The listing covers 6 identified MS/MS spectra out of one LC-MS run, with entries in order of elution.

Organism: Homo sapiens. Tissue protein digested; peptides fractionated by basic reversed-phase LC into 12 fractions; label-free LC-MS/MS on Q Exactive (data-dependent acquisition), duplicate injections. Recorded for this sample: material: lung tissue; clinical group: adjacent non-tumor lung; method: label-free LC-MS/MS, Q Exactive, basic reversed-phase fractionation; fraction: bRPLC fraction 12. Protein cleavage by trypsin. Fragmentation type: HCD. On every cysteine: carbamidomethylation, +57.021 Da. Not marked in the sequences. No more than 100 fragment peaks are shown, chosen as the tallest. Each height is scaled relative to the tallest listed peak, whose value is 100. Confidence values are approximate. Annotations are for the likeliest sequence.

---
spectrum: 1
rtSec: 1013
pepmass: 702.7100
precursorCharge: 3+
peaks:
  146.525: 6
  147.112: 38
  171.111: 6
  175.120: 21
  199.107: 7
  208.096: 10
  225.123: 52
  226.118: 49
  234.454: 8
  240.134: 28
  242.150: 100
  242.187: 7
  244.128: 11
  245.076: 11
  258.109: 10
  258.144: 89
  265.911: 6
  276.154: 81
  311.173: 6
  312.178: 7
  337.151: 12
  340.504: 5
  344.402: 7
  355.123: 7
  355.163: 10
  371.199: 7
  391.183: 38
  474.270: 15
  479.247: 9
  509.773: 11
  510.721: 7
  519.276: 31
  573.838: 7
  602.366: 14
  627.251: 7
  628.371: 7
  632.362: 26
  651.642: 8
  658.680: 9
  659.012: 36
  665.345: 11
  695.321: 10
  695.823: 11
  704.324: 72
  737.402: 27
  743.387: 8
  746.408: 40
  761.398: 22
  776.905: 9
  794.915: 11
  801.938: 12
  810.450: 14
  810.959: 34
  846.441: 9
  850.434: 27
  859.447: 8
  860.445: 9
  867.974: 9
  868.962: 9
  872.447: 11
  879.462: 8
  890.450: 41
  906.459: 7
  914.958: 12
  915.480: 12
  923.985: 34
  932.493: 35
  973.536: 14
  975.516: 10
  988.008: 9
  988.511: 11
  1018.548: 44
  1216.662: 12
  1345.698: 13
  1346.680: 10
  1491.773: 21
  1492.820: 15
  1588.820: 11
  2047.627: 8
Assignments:
| m/z | ion |
|---|---|
| 242.15 | b2 |
| 258.14 | y2-H2O |
| 276.15 | y2 |
| 225.12 | b2-NH3 |
| 1018.55 | y8 |
| 890.45 | y7 |
| 746.41 | y12++ |
| 391.18 | y3 |
| 147.11 | y1 |
| 932.49 | y15++ |
| 923.99 | y15-NH3++ |
| 519.28 | y4 |
| 737.40 | y12-H2O++ |
| 632.36 | y5 |
| 761.40 | y6 |
| 474.27 | int. KPTF |
| 810.45 | y13++ |
| 602.37 | int. PTFKK |
| 801.94 | y13-NH3++ |
| 915.48 | b15++ |
| 988.51 | y16-NH3++ isotope |
| 509.77 | y8++ |
| 244.13 | int. DK |
| 872.45 | y7-H2O |
| 245.08 | int. ED |
| 258.11 | int. QE |
| 867.97 | y14++ |
| 988.01 | y16-NH3++ |
| 859.45 | y14-NH3++ |
| 743.39 | y6-H2O |
| 242.19 | int. IK |
| 371.20 | b3 |
| 199.11 | int. PT |
| 171.11 | int. PT-CO |
Peptide call: LQEDKPTFKKEEIKDEK at M+1
How sure: 90%
Chemical formula: C93H153N23O32
Source protein: Caldesmon (CALD1, Q05682)
Residues the ladder does not order: L1-Q2, P6-K9

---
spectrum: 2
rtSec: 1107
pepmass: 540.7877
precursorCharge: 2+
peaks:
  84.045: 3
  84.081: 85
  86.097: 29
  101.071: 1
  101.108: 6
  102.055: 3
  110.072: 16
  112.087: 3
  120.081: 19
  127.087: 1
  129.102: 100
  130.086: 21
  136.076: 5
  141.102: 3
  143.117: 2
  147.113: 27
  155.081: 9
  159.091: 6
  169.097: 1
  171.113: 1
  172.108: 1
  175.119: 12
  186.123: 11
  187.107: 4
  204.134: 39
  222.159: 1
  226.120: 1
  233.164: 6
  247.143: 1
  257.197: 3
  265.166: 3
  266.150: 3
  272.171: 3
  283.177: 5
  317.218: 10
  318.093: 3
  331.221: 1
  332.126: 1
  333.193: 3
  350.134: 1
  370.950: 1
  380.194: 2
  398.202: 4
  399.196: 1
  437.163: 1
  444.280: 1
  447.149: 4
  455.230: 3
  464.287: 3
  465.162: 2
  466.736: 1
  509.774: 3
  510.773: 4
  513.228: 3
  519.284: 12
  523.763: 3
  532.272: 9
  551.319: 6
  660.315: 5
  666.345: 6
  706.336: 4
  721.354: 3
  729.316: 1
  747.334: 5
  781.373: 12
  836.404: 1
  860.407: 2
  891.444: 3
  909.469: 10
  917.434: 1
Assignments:
| m/z | ion |
|---|---|
| 129.10 | y1-H2O |
| 84.08 | K-NH3 immonium |
| 204.13 | y2 |
| 86.10 | L/I immonium |
| 147.11 | y1 |
| 130.09 | y1-NH3 |
| 120.08 | F immonium |
| 781.37 | y7 |
| 186.12 | y2-H2O |
| 909.47 | y8 |
| 317.22 | y3 |
| 532.27 | precursor-NH3++ |
| 101.11 | K immonium |
| 551.32 | y5 |
| 666.35 | y6 |
| 747.33 | b6-NH3 |
| 283.18 | b2-NH3 |
| 187.11 | y2-NH3 |
| 398.20 | b3-NH3 |
| 513.23 | b4-NH3 |
| 318.09 | int. DDS |
| 464.29 | y4 |
| 860.41 | b7-NH3 |
| 465.16 | int. DDSF |
| 332.13 | int. DSF-H2O |
| 172.11 | b1 |
| 350.13 | int. DSF |
| 917.43 | b8-NH3 |
Peptide call: [Carbamyl]-KKDDSFLGK
How sure: 99%
Chemical formula: C47H77N13O16
Error: -0.3 ppm
Source protein: Alpha-parvin (PARVA, Q9NVD7)
Residues the ladder does not order: none

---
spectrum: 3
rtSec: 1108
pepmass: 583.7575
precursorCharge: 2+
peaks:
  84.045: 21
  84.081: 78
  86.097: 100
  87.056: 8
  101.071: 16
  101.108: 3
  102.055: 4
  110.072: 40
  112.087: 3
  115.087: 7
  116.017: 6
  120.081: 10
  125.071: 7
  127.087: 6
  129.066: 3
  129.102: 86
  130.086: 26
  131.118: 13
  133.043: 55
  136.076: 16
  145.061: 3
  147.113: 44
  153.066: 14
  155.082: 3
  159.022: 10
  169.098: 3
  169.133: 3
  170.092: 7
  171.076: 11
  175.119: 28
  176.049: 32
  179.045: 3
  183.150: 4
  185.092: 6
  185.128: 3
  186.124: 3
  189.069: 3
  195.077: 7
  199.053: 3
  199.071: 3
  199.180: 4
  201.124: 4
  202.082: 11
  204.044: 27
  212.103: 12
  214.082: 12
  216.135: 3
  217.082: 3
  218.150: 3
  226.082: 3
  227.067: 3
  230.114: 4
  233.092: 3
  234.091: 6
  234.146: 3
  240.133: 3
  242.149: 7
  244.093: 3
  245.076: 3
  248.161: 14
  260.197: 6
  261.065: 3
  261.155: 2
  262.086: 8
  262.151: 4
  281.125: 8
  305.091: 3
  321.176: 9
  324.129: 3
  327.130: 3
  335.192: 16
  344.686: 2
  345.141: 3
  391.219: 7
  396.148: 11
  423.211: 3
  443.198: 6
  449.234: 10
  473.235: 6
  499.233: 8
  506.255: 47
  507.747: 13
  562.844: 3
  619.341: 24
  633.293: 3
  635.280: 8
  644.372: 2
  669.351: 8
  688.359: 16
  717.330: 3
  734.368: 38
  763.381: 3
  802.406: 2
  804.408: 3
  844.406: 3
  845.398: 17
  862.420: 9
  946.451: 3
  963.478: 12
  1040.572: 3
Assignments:
| m/z | ion |
|---|---|
| 86.10 | L/I immonium |
| 129.10 | y1-H2O |
| 84.08 | K-NH3 immonium |
| 133.04 | C(cam) immonium |
| 506.26 | y5 |
| 147.11 | y1 |
| 734.37 | y7 |
| 176.05 | a1 |
| 204.04 | b1 |
| 130.09 | y1-NH3 |
| 619.34 | y6 |
| 84.05 | Q-NH3 immonium |
| 845.40 | y8-NH3 |
| 335.19 | y3 |
| 101.07 | Q immonium |
| 248.16 | y2 |
| 963.48 | y9 |
| 449.23 | y4 |
| 862.42 | y8 |
| 87.06 | N immonium |
| 473.24 | y9-H2O++ |
| 345.14 | int. TQD |
| 101.11 | K immonium |
| 327.13 | int. TQD-H2O |
| 305.09 | b2 |
| 946.45 | y9-NH3 |
Peptide call: [Carbamyl]-CTQDLGNSTK
How sure: 99%
Chemical formula: C44H75N15O20S
Error: -2.5 ppm
Source protein: Talin-1 (TLN1, Q9Y490)
Residues the ladder does not order: none

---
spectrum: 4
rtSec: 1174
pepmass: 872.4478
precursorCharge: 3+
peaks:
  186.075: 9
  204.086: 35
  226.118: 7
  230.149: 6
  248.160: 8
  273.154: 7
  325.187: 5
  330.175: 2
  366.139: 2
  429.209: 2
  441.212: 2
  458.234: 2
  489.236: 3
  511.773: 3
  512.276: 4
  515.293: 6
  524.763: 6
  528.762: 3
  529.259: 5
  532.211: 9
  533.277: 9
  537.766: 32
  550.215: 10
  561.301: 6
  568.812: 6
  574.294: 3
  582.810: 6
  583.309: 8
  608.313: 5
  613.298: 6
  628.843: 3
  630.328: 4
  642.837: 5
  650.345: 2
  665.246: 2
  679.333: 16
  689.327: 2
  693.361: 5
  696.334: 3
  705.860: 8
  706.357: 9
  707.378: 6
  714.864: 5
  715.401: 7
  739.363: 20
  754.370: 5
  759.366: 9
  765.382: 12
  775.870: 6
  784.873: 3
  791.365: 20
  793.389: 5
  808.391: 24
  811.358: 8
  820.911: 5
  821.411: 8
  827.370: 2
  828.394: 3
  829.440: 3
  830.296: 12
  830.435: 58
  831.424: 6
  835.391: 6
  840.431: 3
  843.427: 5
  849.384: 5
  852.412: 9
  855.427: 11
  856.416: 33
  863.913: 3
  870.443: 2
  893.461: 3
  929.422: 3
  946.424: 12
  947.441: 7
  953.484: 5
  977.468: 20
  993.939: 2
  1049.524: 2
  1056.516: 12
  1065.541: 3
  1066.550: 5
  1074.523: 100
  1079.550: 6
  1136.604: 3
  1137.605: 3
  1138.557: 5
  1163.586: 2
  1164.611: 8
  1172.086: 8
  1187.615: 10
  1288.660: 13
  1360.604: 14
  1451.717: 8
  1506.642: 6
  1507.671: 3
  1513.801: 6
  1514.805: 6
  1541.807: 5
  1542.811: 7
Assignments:
| m/z | ion |
|---|---|
| 1074.52 | y9 |
| 537.77 | y9++ |
| 977.47 | y8 |
| 1288.66 | y11 |
| 1056.52 | y9-H2O |
| 1187.62 | y10 |
| 533.28 | b9++ |
| 706.36 | b12-NH3++ |
| 583.31 | b10++ isotope |
| 1164.61 | b10 |
| 248.16 | y2 |
| 705.86 | b12-H2O++ |
| 1451.72 | y12 |
| 1172.09 | y20++ |
| 273.15 | b2 |
| 1542.81 | b13 isotope |
| 230.15 | y2-H2O |
| 582.81 | b10++ |
| 1514.81 | a13 isotope |
| 707.38 | int. PREPQV |
| 1079.55 | y18++ |
| 1513.80 | a13 |
| 831.42 | y14-NH3++ |
| 524.76 | b9-NH3++ |
| 608.31 | int. PREPQ |
| 793.39 | y6 |
| 1541.81 | b13 |
| 325.19 | int. PQV |
| 529.26 | y9-NH3++ |
| 714.86 | b12++ |
| 696.33 | int. PPSREE |
| 1065.54 | b9 |
| 489.24 | y8++ |
| 574.29 | b10-NH3++ |
| 840.43 | b7 |
| 528.76 | y9-H2O++ |
| 330.18 | b3 |
| 458.23 | b4 |
| 441.21 | b4-NH3 |
| 1163.59 | y20-NH3++ |
Peptide call: [Carbamyl]-TKGQPREPQVYTLPPSREEMTK
How sure: 99%
Chemical formula: C112H183N33O37S
Error: +1.6 ppm
Residues the ladder does not order: T1-K2, P5-E7, P8-Q9, P15-S16, R17-M20, T21-K22

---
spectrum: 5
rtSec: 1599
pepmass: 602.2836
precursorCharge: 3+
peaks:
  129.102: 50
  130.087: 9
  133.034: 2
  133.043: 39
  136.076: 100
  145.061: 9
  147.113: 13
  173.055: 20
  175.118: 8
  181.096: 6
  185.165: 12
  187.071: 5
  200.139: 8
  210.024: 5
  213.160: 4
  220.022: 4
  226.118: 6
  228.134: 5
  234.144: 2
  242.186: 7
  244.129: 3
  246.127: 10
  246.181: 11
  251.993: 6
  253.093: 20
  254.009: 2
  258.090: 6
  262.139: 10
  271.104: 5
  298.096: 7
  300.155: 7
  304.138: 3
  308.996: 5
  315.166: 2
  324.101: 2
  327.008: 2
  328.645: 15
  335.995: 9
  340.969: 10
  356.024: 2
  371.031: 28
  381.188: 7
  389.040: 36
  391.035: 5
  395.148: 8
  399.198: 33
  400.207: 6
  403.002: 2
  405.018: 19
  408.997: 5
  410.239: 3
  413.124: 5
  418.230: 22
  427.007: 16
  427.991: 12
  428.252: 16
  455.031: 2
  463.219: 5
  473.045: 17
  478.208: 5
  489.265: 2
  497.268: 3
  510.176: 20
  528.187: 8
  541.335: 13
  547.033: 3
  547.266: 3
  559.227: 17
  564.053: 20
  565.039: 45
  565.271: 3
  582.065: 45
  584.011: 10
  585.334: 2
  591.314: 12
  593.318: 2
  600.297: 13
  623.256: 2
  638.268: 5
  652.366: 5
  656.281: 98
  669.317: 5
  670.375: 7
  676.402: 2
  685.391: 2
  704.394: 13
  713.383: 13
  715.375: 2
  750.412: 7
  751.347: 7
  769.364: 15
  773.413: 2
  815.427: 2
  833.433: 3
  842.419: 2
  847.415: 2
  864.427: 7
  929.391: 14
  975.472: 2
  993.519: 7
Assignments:
| m/z | ion |
|---|---|
| 136.08 | Y immonium |
| 656.28 | y5 |
| 129.10 | y1-H2O |
| 133.04 | C(cam) immonium |
| 399.20 | y3 |
| 510.18 | int. PCHD |
| 173.06 | b1 |
| 559.23 | y4 |
| 428.25 | int. LKGE |
| 328.65 | y5++ |
| 769.36 | y6 |
| 929.39 | y7 |
| 147.11 | y1 |
| 713.38 | b6 |
| 600.30 | b5 |
| 262.14 | y2 |
| 130.09 | y1-NH3 |
| 145.06 | a1 |
| 395.15 | int. PCH |
| 381.19 | y3-H2O |
| 751.35 | y6-H2O |
| 300.16 | int. GEL |
| 638.27 | y5-H2O |
| 413.12 | int. CHD |
| 463.22 | int. GELY |
| 244.13 | y2-H2O |
| 685.39 | a6 |
| 315.17 | int. KGE |
Peptide call: [Carbamyl]-ELKGELYCLPCHDK
How sure: 99%
Chemical formula: C77H121N21O25S2
Error: +0.3 ppm
Residues the ladder does not order: L2-E5

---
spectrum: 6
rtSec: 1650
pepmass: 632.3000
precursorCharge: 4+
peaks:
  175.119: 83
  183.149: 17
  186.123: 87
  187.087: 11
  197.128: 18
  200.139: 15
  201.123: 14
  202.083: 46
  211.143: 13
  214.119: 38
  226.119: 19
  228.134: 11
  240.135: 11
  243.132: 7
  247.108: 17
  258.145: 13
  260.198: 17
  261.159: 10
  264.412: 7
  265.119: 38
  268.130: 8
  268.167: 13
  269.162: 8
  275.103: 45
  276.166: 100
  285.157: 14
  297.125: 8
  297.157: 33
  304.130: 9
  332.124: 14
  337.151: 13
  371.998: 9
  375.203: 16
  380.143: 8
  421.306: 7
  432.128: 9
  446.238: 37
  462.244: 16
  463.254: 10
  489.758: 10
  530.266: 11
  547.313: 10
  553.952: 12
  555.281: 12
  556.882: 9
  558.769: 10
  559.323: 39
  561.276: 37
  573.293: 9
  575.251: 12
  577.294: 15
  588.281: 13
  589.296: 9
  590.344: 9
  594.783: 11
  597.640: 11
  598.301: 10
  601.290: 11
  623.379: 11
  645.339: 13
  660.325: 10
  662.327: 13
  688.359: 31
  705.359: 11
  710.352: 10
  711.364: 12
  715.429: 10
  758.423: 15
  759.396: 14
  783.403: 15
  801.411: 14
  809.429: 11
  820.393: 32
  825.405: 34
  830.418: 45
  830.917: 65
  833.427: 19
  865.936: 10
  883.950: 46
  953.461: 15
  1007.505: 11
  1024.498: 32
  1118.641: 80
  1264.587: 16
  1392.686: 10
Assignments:
| m/z | ion |
|---|---|
| 276.17 | y2 |
| 175.12 | y1 |
| 830.92 | y14++ isotope |
| 275.10 | b2-H2O |
| 830.42 | y14++ |
| 265.12 | a2 |
| 820.39 | y6 |
| 1264.59 | y10 |
| 462.24 | y3 |
| 953.46 | y16++ |
| 332.12 | b3-H2O |
| 268.17 | int. PVA |
| 553.95 | y14+++ |
| 597.64 | y15+++ |
| 705.36 | y5 |
| 1392.69 | y11 |
| 590.34 | y4 |
Peptide call: EYGALSN[Deamidated]MPVAKEESVDDKWTR
How sure: 99%
Chemical formula: C109H168N28O39S
Error: -1.4 ppm
Source protein: Glutamyl aminopeptidase (ENPEP, Q07075)
Residues the ladder does not order: E1-S6, P9-A11, E13-V16